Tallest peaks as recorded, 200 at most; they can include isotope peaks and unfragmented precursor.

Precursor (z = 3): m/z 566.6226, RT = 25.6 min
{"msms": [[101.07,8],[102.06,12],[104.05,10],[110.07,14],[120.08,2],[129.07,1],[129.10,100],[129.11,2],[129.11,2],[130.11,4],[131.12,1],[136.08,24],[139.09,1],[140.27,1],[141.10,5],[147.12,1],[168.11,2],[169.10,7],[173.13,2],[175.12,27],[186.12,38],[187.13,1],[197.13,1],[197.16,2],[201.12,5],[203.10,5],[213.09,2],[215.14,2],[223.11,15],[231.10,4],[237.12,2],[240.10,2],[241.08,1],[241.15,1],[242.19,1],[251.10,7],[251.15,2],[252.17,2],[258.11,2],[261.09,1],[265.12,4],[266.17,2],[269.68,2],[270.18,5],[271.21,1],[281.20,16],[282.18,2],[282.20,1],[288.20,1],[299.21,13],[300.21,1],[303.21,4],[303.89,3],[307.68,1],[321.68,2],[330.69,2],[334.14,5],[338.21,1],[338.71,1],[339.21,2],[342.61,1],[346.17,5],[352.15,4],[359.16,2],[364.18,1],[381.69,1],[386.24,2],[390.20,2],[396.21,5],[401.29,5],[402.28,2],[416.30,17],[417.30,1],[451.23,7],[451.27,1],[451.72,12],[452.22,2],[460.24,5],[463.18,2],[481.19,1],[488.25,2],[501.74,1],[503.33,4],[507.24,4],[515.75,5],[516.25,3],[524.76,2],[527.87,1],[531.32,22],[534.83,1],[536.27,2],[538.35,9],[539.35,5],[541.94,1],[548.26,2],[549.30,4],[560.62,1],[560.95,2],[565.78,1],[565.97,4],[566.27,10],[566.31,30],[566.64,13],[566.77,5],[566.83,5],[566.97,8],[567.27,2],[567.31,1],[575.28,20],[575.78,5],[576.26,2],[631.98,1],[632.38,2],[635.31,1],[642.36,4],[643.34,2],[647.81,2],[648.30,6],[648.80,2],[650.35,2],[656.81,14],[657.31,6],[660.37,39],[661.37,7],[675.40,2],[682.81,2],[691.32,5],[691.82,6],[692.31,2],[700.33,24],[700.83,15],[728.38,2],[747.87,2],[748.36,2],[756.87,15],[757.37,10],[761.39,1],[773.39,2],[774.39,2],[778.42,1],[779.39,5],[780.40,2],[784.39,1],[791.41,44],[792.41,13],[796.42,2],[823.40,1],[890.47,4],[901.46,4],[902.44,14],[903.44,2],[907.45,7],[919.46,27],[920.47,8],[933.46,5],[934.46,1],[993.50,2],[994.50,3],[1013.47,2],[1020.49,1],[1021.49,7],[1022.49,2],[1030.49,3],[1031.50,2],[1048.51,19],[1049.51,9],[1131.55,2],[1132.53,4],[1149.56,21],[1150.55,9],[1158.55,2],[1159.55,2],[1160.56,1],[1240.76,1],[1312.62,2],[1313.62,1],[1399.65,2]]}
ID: GKLSYTQ[Deamidated]QMEDLKR
Estimated confidence: high, 99%
Could also be: n/a
PTMs: deamidation on Q7; Molecular formula: C72H120N20O25S; Theoretical neutral mass: 1696.8454 Da; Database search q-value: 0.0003; Precursor neutral mass: 1696.846 Da
Annotated peaks:
ion	m/z
immonium Q	101.07
immonium E	102.06
immonium M	104.05
immonium Y	136.08
b3-H2O++	141.10
b2-H2O	168.11
b2-NH3	169.10
LS-CO internal	173.13
y1	175.12
b2	186.12
b2 M+1	187.13
LS internal	201.12
TQ[Deamidated]-CO internal	203.10
TQ[Deamidated]-H2O internal	213.09
SY-CO internal	223.11
TQ[Deamidated] internal	231.10
YT-CO internal	237.12
KL internal	242.19
SY internal	251.10
Q[Deamidated]Q internal	258.11
ME internal	261.09
YT internal	265.12
y4++	266.17
a3	271.21
b3-H2O	281.20
b3-NH3	282.18
b3-H2O M+1	282.20
b3	299.21
b3 M+1	300.21
y2	303.21
y5-H2O++	321.68
y5++	330.69
SYT-H2O internal	334.14
LSY-H2O internal	346.17
SYT internal	352.15
TQ[Deamidated]Q internal	359.16
LSY internal	364.18
b4	386.24
b7++	390.20
y6++	396.21
y3	416.30
y3 M+1	417.30
y7-H2O++	451.23
y7-NH3++	451.72
y7-NH3++ M+1	452.22
y7++	460.24
SYTQ[Deamidated] internal	481.19
y8-H2O++	515.75
y8-H2O++ M+1	516.25
y8++	524.76
y4	531.32
b5	549.30
parent-H2O+++	560.62
parent-H2O+++ M+1	560.95
y9++	575.28
y9++ M+1	575.78
y5-H2O	642.36
y5-NH3	643.34
y10-H2O++	647.81
y10-NH3++	648.30
y10-NH3++ M+1	648.80
b6	650.35
y10++	656.81
y10++ M+1	657.31
y5	660.37
y5 M+1	661.37
y11-H2O++	691.32
y11-NH3++	691.82
y11++	700.33
y11++ M+1	700.83
y12-H2O++	747.87
y12-NH3++	748.36
y12++	756.87
y12++ M+1	757.37
y6-H2O	773.39
y6-NH3	774.39
b7	779.39
b7 M+1	780.40
y6	791.41
y6 M+1	792.41
y7-H2O	901.46
y7-NH3	902.44
y7-NH3 M+1	903.44
b8	907.45
y7	919.46
y7 M+1	920.47
b9-H2O	1020.49
y8-H2O	1030.49
y8-H2O M+1	1031.50
y8	1048.51
y8 M+1	1049.51
y9-H2O	1131.55
y9-NH3	1132.53
y9	1149.56
y9 M+1	1150.55
y10	1312.62
y10 M+1	1313.62
y11	1399.65

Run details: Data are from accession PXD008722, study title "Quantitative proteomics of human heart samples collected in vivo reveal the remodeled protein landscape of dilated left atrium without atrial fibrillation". Source organism: Homo sapiens. Sample details: material: right atrium biopsy; clinical group: mitral valve regurgitation; fraction: 5. The digesting enzyme was trypsin. How were the spectra acquired? On Q Exactive, using HCD.